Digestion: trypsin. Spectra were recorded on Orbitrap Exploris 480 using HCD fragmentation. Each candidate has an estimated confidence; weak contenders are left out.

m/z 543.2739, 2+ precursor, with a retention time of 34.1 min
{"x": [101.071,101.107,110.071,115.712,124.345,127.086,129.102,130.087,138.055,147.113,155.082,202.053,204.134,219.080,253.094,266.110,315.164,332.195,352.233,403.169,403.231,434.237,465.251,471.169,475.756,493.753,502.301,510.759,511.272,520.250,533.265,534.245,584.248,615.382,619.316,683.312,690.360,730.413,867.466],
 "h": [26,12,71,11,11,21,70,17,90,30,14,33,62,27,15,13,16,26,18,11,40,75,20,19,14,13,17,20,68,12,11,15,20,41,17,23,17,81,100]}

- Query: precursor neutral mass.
  With 1.00728 as the proton mass, (m/z − 1.00728) × 2 = 1084.533 Da.

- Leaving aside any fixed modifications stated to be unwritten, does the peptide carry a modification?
  Reportable modification: yes; oxidation on M2.

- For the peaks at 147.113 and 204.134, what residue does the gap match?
  Observed 57.021, residue mass 57.021, matched to glycine (G).

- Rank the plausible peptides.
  {"AM[Oxidation]HDLVAQGK": 0.99}

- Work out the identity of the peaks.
    101.071 imm. Q
  101.107 imm. K
  110.071 imm. H
  129.102 y1-H2O
  130.087 y1-NH3
  147.113 y1
  155.082 b2-CH4SO
  204.134 y2
  219.080 b2
  253.094 int HD
  315.164 y3-NH3
  332.195 y3
  403.231 y4
  434.237 y8²⁺
  471.169 b4
  502.301 y5
  511.272 precursor-CH4SO²⁺
  520.250 b5-CH4SO
  584.248 b5
  615.382 y6
  619.316 b6-CH4SO
  683.312 b6
  690.360 b7-CH4SO
  730.413 y7
  867.466 y8

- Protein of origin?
  Aldo-keto oxidoreductase (RL2280, Q1MGZ5, Rhizobium johnstonii), residues 138 to 147 (not unique: other genes encoding it, 17).

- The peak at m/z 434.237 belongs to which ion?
  mz=434.237; ion=y8²⁺; description=the last 8 residues (HDLVAQGK), charge 2+